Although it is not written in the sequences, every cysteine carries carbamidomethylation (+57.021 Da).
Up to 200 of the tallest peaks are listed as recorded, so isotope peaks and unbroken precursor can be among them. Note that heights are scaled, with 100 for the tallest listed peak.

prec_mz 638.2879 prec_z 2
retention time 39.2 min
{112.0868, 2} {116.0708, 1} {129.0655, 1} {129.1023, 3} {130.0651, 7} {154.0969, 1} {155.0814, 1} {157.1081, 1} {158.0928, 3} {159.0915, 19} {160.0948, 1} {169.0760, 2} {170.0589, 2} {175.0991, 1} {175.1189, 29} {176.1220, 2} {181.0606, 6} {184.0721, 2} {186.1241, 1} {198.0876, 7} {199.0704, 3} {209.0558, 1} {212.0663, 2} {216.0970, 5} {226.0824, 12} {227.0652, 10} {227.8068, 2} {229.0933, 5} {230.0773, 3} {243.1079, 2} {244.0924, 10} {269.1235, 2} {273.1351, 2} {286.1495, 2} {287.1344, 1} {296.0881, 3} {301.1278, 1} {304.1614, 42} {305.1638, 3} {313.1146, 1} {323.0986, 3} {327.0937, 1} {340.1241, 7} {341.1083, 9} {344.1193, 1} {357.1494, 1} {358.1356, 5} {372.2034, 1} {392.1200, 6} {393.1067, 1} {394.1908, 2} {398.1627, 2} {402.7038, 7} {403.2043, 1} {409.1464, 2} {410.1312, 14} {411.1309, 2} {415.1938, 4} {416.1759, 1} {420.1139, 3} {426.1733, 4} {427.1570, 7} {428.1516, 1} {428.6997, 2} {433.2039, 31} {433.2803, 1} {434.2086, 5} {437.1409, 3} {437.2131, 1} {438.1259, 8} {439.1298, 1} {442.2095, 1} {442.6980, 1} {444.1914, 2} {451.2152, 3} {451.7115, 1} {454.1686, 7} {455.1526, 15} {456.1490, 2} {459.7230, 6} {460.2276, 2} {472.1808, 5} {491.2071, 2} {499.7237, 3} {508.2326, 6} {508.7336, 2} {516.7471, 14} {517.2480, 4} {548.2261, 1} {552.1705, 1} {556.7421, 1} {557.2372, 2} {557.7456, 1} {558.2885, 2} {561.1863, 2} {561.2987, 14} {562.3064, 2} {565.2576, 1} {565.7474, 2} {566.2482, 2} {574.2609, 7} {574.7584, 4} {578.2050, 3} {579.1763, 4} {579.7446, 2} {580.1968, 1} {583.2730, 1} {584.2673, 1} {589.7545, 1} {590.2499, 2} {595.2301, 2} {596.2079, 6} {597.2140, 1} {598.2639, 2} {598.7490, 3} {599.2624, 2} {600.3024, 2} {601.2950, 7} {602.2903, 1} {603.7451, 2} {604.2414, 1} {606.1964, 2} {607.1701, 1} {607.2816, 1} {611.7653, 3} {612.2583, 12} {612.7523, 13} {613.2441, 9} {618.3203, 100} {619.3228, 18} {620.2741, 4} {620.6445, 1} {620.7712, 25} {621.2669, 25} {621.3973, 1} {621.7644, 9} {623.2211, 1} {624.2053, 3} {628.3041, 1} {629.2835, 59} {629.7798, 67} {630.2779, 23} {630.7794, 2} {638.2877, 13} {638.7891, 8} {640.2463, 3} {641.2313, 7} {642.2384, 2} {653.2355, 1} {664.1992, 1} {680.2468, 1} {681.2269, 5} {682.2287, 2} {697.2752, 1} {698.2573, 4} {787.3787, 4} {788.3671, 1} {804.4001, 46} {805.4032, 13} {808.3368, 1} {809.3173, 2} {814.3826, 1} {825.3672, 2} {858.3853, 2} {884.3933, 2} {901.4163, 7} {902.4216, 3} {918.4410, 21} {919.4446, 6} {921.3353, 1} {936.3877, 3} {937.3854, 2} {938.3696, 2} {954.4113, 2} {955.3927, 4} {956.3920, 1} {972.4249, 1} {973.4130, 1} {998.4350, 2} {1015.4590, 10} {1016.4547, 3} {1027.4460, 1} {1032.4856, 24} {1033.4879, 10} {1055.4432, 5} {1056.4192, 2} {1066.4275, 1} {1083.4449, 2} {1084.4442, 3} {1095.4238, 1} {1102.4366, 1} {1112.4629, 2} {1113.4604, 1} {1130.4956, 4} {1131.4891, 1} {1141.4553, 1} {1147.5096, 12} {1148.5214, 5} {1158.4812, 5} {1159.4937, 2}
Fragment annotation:
y1 +R	175.1189
y2 +E	304.1614
y3 +E	433.2039
y4 +K	561.2987
y5 +G	618.3203
y6 +W	804.4001
y6^2	402.7038
y7 +N	918.4410
y7^2	459.7230
y8 +N	1032.4856
y8^2	516.7471
y9 +D	1147.5096
y9^2	574.2609
b2 +QD	244.0924
b3 +N	358.1356
b4 +N	472.1808
b8	972.4249
y1-18	157.1081
y1-17	158.0928
y2-18	286.1495
y2-17	287.1344
y3-18	415.1938
y3-17	416.1759
y5-17	601.2950
y6-17	787.3787
y6-17^2	394.1908
y7-17	901.4163
y7-17^2	451.2152
y8-17	1015.4590
y8-17^2	508.2326
y9-17	1130.4956
y9-18^2	565.2576
y9-17^2	565.7474
b2-18	226.0824
b2-17	227.0652
b3-18	340.1241
b3-17	341.1083
b4-18	454.1686
b4-17	455.1526
b5-18	640.2463
b5-17	641.2313
b6-18	697.2752
b6-17	698.2573
b7-18	825.3672
b8-18	954.4113
b8-17	955.3927
b9-18	1083.4449
a2	216.0970
precursor-18^2	629.2835
precursor-17^2	629.7798
precursor^2	638.2877
GK internal	186.1241
NN internal	229.0933
DN internal	230.0773
NW-28 internal	273.1351
NW internal	301.1278
DNN internal	344.1193
WGK internal	372.2034
imm(R-17)	112.0868
imm(W)	159.0915
imm(W)+i	160.0948
y1+i	176.1220
y2+i	305.1638
y6^2+i	403.2043
y3+i	434.2086
y7^2+i	460.2276
y8-17^2+i	508.7336
y8^2+i	517.2480
y4+i	562.3064
y9-17^2+i	566.2482
y9^2+i	574.7584
y5+i	619.3228
precursor-17^2+i	630.2779
precursor-17^2+2i	630.7794
precursor^2+i	638.7891
b5-17+i	642.2384
y6+i	805.4032
y7-17+i	902.4216
y7+i	919.4446
b8-17+i	956.3920
y8-17+i	1016.4547
y8+i	1033.4879
b9-18+i	1084.4442
y9-17+i	1131.4891
y9+i	1148.5214
Proposed peptides:
1. QDNNWGKEER [confident]
Molecular formula: C52H78N18O20
Monoisotopic mass: 1274.5640 Da
Intensity explained: 70%
Backbone bonds with an ion: 9 of 9
Protein match: Galectin-3 (Lgals3, P16110)
Protein positions: 191-200
Protein's organism: Mus musculus
Order taken from the database: none

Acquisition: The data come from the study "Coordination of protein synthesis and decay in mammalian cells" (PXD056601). The sample was obtained from Mus musculus. Proteins were proteolysed with trypsin. Fragmentation by HCD; spectra measured on Orbitrap Exploris 480.